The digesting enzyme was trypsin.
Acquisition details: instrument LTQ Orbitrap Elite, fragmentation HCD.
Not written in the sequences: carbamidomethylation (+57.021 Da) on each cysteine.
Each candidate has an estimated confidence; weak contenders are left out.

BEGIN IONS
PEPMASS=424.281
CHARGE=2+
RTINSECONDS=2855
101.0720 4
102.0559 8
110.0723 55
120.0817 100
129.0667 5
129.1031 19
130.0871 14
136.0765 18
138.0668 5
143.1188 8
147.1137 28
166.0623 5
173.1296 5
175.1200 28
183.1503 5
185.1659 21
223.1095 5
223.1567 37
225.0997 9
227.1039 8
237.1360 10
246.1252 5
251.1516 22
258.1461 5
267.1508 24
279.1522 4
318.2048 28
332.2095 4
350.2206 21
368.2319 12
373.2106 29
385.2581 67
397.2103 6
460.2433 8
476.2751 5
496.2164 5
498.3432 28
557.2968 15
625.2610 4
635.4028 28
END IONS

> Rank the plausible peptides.
LVHIPIR (very high, 98%)

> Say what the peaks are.
175.12: y1, 385.26: y3, 498.34: y4, 635.40: y5, 318.20: y5(2+), 350.22: b3, 368.23: y3-NH3, 332.21: b3-H2O, 185.17: a2, 223.16: int. HI-CO, 237.14: int. VH, 251.15: int. HI, 110.07: H immonium